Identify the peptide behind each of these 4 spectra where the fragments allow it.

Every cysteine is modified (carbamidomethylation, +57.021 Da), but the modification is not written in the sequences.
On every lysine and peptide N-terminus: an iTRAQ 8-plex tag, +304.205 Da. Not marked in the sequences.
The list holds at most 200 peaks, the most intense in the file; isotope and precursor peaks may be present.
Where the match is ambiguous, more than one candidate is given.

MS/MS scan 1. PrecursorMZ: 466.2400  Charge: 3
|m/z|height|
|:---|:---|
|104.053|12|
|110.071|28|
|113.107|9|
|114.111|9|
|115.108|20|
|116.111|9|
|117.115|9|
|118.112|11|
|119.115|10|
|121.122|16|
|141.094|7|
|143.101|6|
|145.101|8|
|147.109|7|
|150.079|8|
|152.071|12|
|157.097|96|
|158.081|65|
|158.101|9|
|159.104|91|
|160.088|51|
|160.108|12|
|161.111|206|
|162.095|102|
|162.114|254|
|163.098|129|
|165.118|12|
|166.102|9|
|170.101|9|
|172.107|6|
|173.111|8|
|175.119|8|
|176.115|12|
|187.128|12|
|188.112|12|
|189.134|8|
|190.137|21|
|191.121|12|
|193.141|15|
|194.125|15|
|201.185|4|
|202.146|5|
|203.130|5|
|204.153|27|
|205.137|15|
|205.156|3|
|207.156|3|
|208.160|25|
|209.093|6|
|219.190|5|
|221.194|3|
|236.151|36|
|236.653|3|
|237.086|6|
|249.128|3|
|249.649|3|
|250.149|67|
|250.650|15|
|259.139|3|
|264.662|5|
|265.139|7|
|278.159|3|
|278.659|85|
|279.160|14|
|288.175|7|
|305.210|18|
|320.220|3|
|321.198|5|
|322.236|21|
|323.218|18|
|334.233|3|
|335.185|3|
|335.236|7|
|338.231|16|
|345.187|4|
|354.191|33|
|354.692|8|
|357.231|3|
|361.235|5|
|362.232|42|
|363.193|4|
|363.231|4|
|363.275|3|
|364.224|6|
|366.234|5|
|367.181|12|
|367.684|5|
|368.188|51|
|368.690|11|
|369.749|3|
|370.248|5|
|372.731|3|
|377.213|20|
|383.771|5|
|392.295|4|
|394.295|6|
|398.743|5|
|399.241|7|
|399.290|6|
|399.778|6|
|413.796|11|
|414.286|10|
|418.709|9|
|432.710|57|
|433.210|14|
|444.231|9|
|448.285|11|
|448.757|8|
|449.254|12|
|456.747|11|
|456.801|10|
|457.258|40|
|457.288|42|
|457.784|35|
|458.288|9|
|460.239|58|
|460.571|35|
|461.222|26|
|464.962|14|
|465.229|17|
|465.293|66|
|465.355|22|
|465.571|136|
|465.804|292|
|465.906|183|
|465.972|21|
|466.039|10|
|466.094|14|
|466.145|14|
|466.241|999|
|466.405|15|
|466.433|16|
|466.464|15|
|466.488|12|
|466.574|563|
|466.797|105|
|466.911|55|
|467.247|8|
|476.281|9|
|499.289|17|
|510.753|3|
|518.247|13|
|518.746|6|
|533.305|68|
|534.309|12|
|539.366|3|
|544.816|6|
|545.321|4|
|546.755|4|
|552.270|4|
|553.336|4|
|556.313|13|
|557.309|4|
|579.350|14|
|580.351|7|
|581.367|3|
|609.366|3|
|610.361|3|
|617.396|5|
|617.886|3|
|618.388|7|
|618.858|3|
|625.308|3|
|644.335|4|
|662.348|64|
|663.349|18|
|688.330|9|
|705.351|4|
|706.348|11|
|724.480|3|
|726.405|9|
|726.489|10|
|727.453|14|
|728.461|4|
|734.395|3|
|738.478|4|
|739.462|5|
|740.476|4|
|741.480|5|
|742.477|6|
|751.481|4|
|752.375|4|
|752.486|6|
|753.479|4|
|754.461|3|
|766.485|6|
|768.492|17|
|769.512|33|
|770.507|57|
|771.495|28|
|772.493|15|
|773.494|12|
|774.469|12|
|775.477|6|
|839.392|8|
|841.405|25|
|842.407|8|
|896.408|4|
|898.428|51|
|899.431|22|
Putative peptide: unassigned

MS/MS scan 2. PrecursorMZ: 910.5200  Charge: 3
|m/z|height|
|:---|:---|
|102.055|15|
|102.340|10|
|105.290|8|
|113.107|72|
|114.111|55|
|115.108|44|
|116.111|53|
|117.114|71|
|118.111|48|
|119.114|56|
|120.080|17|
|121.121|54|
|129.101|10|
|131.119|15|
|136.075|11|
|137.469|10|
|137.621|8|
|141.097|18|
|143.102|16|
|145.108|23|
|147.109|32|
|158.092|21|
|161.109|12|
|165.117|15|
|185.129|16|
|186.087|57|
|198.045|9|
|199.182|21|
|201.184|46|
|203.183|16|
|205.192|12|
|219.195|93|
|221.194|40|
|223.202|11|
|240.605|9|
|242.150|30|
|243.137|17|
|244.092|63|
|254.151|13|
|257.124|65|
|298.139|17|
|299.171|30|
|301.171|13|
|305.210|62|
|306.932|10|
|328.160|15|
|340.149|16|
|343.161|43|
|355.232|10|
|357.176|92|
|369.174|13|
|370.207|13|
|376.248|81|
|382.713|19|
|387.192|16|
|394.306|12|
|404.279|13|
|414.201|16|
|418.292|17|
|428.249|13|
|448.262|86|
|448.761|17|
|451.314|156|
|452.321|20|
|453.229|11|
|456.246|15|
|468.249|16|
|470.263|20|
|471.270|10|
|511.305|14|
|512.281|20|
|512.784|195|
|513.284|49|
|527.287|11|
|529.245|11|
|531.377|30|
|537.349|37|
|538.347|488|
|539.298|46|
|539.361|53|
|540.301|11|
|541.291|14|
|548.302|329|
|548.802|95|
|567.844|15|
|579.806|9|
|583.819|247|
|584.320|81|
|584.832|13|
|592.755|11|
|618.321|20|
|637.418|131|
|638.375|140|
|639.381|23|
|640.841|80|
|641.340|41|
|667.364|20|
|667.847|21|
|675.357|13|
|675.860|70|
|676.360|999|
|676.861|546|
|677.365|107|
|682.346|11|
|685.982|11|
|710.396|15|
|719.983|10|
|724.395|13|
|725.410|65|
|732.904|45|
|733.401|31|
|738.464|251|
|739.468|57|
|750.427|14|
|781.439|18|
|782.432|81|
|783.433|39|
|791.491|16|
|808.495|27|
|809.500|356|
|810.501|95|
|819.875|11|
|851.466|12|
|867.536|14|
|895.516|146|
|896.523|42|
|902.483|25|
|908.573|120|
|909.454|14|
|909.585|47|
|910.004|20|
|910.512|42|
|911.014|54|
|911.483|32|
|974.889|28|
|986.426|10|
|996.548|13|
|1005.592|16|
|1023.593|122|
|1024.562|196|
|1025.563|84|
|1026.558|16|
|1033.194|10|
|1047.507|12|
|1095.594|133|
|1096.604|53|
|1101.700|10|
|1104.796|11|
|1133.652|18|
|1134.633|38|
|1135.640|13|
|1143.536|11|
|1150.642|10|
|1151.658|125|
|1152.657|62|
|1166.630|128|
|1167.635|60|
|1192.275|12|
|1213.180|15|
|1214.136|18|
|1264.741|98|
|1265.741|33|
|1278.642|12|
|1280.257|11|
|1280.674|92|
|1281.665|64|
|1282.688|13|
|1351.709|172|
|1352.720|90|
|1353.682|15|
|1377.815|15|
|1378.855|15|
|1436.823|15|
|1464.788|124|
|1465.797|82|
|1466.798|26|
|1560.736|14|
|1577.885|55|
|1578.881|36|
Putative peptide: AYVSGLEAANALLQDVATVSK selected as M+1, 99%
Theoretical neutral mass: 2727.5268 Da
From protein: PDS-like 1, phytoene desaturase-like protein, phytoene dehydrogenase-like protein (PDS-like1, B5Y509)
Protein positions: 491-511
Residues the ladder does not order: Y2-V3
Assignments: 538.347: y2; 809.500: y5; 738.464: y4; 1024.562: b7; 1351.709: b11; 451.314: y1; 895.516: b6; 638.375: b3; 1095.594: b8; 637.418: y3; 1166.630: b9; 1151.658: y8; 1464.788: b12; 1023.593: y7; 908.573: y6; 1264.741: y9; 810.501: y5+i; 357.176: int LQD; 1280.674: b10; 1352.720: b11+i; 1025.563: b7+i; 1465.797: b12+i; 782.432: b5; 376.248: b1; 113.107: tag reporter; 117.114: tag reporter; 725.410: b4; 257.124: int AAN; 244.092: int QD; 1152.657: y8+i; 305.210: whole tag; 1167.635: b9+i; 739.468: y4+i; 186.087: int AN; 119.114: tag reporter; 114.111: tag reporter; 1577.885: b13; 121.121: tag reporter; 1096.604: b8+i; 116.111: tag reporter; 118.111: tag reporter; 115.108: tag reporter; 343.161: int QDV; 896.523: b6+i; 783.433: b5+i; 1134.633: y8-NH3; 1578.881: b13+i; 1265.741: y9+i; 242.150: int LQ; 299.171: int NAL; 1466.798: b12+2i; 639.381: b3+i; 158.092: int AN-CO; 452.321: y1+i; 1133.652: y8-H2O; 791.491: y5-H2O; 1026.558: b7+2i; 185.129: int AL; 1005.592: y7-H2O; 328.160: int AANA; 1377.815: y10; 456.246: int LQDV; 102.055: E immonium; 370.207: int ANAL; 1135.640: y8-NH3+i; 136.075: Y immonium; 355.232: int LLQ

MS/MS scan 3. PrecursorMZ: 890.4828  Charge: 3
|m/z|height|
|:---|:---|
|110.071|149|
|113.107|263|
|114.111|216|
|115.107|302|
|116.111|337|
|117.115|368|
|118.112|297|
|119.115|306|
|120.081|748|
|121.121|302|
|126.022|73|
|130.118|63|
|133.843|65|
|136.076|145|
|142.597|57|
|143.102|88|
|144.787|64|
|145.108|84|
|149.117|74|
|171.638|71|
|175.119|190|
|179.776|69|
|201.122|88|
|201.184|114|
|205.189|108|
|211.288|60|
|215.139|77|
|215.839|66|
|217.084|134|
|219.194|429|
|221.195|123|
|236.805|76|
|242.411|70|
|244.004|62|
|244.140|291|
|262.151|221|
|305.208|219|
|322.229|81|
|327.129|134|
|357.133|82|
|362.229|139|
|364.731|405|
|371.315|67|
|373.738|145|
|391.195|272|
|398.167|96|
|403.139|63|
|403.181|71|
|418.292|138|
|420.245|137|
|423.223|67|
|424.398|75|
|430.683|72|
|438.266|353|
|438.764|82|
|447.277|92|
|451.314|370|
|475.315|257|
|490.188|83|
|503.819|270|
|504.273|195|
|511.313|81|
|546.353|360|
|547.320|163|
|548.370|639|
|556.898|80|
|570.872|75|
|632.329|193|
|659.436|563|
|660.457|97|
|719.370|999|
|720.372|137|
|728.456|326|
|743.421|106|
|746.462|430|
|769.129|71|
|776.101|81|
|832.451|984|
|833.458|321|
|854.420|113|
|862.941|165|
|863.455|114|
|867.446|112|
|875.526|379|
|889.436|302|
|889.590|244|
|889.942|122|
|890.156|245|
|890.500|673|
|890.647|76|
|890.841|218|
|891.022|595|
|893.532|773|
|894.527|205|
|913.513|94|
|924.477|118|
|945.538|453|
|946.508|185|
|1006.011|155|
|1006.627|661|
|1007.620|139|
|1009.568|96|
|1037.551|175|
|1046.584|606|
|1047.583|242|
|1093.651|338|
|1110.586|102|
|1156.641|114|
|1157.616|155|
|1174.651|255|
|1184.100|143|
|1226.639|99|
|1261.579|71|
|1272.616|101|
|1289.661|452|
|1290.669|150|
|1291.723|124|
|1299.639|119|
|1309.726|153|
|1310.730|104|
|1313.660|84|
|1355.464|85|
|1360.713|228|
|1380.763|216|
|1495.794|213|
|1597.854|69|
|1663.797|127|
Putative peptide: GIAISFISSEADQTILSQIQ[Deamidated]SR, 99%
Theoretical neutral mass: 2668.4226 Da
From protein: RNA helicase (helicase_5, B7GEM2)
Protein positions: 387-408
Residues the ladder does not order: S9-E10
Assignments: 719.370: y6; 832.451: y7; 893.532: b6; 1006.627: b7; 1046.584: y9; 659.436: b4; 945.538: y8; 1289.661: y11; 746.462: b5; 875.526: b6-H2O; 117.115: tag reporter; 546.353: b3; 1093.651: b8; 116.111: tag reporter; 728.456: b5-H2O; 833.458: y7+i; 119.115: tag reporter; 115.107: tag reporter; 121.121: tag reporter; 118.112: tag reporter; 244.140: y2-H2O; 391.195: y3; 113.107: tag reporter; 475.315: b2; 1174.651: y10; 1047.583: y9+i; 1360.713: y12; 262.151: y2; 114.111: tag reporter; 1380.763: b11; 1495.794: b12; 504.273: y4; 632.329: y5; 175.119: y1; 1157.616: y10-NH3; 1006.011: y18^2; 1309.726: b10; 1290.669: y11+i; 362.229: b1; 720.372: y6+i; 1663.797: y15; 1291.723: b10-H2O; 1156.641: y10-H2O; 1310.730: b10+i; 1272.616: y11-NH3; 201.122: int IS; 215.139: int TI

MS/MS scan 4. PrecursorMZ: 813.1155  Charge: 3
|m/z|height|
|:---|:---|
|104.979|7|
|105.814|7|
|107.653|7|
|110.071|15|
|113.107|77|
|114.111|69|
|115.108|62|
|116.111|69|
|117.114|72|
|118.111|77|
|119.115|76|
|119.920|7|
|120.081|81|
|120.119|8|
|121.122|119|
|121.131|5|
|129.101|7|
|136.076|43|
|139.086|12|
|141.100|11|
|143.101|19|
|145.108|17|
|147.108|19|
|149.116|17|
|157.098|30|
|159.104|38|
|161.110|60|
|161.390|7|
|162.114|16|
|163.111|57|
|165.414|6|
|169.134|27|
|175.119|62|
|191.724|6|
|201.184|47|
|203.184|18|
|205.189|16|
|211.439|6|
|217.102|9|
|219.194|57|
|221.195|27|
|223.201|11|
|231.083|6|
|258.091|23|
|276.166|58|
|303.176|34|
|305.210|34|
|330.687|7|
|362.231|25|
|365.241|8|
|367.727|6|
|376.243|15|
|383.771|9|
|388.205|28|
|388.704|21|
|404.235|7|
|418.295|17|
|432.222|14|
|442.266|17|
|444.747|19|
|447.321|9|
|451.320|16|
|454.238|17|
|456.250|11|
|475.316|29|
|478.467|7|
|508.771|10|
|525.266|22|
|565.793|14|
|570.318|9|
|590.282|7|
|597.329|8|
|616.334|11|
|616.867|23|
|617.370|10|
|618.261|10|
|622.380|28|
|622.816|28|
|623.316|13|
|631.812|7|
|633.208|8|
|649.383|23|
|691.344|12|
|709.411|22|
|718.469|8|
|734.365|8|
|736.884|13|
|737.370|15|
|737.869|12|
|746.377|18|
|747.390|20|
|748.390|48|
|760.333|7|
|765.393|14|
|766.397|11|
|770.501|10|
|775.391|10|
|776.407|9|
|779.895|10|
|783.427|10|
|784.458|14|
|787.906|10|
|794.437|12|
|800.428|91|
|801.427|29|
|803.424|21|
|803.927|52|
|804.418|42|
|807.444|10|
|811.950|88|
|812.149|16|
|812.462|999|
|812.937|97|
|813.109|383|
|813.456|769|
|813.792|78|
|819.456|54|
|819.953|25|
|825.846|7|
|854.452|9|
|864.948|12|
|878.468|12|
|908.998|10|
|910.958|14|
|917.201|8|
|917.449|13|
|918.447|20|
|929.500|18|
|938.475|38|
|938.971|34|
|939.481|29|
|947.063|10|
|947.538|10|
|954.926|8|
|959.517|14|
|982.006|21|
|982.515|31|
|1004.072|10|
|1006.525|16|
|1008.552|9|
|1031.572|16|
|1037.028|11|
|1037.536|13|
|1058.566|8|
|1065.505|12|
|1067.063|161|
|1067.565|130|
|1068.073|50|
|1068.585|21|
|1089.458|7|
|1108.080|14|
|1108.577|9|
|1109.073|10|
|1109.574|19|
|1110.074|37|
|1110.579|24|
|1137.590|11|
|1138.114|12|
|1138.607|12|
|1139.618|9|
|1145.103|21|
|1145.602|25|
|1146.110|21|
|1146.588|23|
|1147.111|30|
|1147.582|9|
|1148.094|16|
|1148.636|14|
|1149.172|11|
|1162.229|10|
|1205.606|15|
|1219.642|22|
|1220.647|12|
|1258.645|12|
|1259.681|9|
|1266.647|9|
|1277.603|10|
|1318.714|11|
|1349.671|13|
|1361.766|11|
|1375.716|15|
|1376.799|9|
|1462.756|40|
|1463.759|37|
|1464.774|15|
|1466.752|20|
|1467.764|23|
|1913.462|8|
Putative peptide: GIFSYGFEKPSAIQ[Deamidated]QR, 90%; GIFSYGFEKPSAIQQ[Deamidated]R, 5%
The doubt is over which residue is modified.
Theoretical neutral mass: 2436.3263 Da
From protein: RNA helicase (PHATR_25743, B5Y531)
Protein positions: 55-70
Residues the ladder does not order: P10-S11, A12-I13
Assignments for the first candidate: 813.109: precursor^3; 121.122: tag reporter; 800.428: y7; 113.107: tag reporter; 118.111: tag reporter; 119.115: tag reporter; 117.114: tag reporter; 116.111: tag reporter; 114.111: tag reporter; 115.108: tag reporter; 175.119: y1; 819.456: b9^2; 136.076: Y immonium; 303.176: y2; 305.210: whole tag; 982.515: y14^2+i; 475.316: b2; 801.427: y7+i; 622.380: b3; 819.953: b9^2+i; 362.231: b1; 616.867: y8^2; 709.411: b4; 982.006: y14^2; 929.500: b6; 1205.606: b8; 432.222: y3; 864.948: y12^2; 616.334: y5; 1361.766: y9; 807.444: precursor-NH3^3; 617.370: y8^2+i; 783.427: y11^2; 447.321: a2; 854.452: b5-H2O; 1058.566: b7-H2O; 120.119: tag reporter

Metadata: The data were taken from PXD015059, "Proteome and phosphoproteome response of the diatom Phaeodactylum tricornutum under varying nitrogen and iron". Organism of origin: Phaeodactylum tricornutum. Digestion was done with trypsin. The spectra were recorded on LTQ Orbitrap Velos.